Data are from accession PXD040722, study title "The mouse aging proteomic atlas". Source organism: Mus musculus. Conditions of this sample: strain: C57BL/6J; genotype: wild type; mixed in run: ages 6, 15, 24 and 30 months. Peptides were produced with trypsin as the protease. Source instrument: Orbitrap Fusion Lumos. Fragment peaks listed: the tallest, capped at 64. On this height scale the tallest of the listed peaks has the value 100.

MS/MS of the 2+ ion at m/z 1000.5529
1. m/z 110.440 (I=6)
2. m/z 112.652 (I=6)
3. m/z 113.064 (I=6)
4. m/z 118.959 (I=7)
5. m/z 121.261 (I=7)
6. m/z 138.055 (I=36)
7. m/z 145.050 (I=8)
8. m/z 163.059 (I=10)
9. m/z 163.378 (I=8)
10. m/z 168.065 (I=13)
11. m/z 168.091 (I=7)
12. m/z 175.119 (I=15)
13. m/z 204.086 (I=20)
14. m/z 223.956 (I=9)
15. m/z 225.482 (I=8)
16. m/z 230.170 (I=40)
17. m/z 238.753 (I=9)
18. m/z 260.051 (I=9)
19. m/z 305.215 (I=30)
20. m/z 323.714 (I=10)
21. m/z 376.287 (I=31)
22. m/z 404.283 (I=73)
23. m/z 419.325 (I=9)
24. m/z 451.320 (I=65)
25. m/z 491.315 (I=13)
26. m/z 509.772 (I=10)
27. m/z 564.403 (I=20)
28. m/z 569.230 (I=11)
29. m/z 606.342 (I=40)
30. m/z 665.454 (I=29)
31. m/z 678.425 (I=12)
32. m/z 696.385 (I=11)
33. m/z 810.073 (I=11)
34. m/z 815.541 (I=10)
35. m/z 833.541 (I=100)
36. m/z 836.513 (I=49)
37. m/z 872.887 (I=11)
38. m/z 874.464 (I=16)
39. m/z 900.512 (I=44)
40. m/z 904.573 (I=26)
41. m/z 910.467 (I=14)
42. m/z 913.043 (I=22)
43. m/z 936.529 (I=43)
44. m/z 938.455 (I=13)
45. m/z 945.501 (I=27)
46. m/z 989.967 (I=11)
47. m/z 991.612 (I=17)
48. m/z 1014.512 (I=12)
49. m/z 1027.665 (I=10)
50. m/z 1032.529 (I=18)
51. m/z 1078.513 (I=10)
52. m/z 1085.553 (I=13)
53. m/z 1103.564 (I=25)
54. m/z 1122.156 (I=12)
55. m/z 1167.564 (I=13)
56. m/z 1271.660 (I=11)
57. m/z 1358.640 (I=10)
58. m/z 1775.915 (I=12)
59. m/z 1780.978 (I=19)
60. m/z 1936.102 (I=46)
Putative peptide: (tmtpro)-VSDGM(ox)QASAPATLK(tmtpro)
Probability correct: 99%
Mods: a TMTpro tag on the N-terminus, oxidation on M5 and a TMTpro tag on K14 | Calculated monoisotopic mass: 1999.0905 Da | Bonds covered: 10 of 13 | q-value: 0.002 | Species: Mus musculus | Neutral mass: 1999.091 Da
Peak identities: 451.320 -> y1+, 564.403 -> y2+, 665.454 -> y3+, 833.541 -> y5+, 904.573 -> y6+, 991.612 -> y7+, 404.283 -> b1+, 491.315 -> b2+, 606.342 -> b3+, 938.455 -> b6+, 1167.564 -> b9+, 874.464 -> b6-CH4SO+, 945.501 -> b7-CH4SO+, 1032.529 -> b8-CH4SO+, 1078.513 -> b8-H2O+, 1103.564 -> b9-CH4SO+, 1271.660 -> b11-CH4SO+, 376.287 -> a1+, 910.467 -> a6+, 305.215 -> tag ion